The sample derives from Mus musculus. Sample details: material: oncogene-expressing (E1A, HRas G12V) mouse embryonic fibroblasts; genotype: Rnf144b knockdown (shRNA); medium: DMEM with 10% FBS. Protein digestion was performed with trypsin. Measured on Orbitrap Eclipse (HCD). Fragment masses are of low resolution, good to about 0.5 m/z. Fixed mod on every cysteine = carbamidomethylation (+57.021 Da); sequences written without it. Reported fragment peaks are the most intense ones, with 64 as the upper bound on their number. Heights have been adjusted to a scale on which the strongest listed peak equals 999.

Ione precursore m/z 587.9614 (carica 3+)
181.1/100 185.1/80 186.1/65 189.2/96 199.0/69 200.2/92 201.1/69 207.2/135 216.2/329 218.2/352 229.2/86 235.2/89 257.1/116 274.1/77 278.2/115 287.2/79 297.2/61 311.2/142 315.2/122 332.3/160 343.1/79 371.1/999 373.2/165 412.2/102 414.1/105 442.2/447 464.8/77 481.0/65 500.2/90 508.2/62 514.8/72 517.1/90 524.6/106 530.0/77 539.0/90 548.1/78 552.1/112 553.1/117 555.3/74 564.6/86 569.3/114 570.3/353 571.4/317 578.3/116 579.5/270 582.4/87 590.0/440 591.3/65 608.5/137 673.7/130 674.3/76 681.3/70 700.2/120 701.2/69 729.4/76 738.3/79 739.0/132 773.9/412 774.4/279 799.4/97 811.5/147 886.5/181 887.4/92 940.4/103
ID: SQAEMTDLSVAQKPEK (99%)
Modifications: none | Formula: C73H124N20O28S | Theoretical neutral mass: 1760.8615 Da | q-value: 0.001 | Order taken from the database: S1-Q2, E4-M5, T6-D7, Q12-K13, P14-K16
Peak annotations:
181.1/100[n/a] 185.1/80[n/a] 186.1/65[n/a] 189.2/96[n/a] 199.0/69[b2-NH3] 200.2/92[n/a] 201.1/69[n/a] 207.2/135[n/a] 216.2/329[b2] 218.2/352[n/a] 229.2/86[n/a] 235.2/89[n/a] 257.1/116[n/a] 274.1/77[n/a] 278.2/115[n/a] 287.2/79[b3] 297.2/61[n/a] 311.2/142[n/a] 315.2/122[y5 2+] 332.3/160[n/a] 343.1/79[n/a] 371.1/999[n/a] 373.2/165[y3] 412.2/102[n/a] 414.1/105[n/a] 442.2/447[n/a] 464.8/77[n/a] 481.0/65[n/a] 500.2/90[y9 2+] 508.2/62[n/a] 514.8/72[n/a] 517.1/90[n/a] 524.6/106[n/a] 530.0/77[n/a] 539.0/90[n/a] 548.1/78[n/a] 552.1/112[n/a] 553.1/117[n/a] 555.3/74[n/a] 564.6/86[n/a] 569.3/114[n/a] 570.3/353[n/a] 571.4/317[n/a] 578.3/116[n/a] 579.5/270[n/a] 582.4/87[n/a] 590.0/440[n/a] 591.3/65[n/a] 608.5/137[y11 2+] 673.7/130[n/a] 674.3/76[n/a] 681.3/70[n/a] 700.2/120[y6] 701.2/69[y6 13C] 729.4/76[y13-H2O 2+] 738.3/79[y13 2+] 739.0/132[n/a] 773.9/412[y14 2+] 774.4/279[n/a] 799.4/97[y7] 811.5/147[n/a] 886.5/181[y8] 887.4/92[y8 13C] 940.4/103[n/a]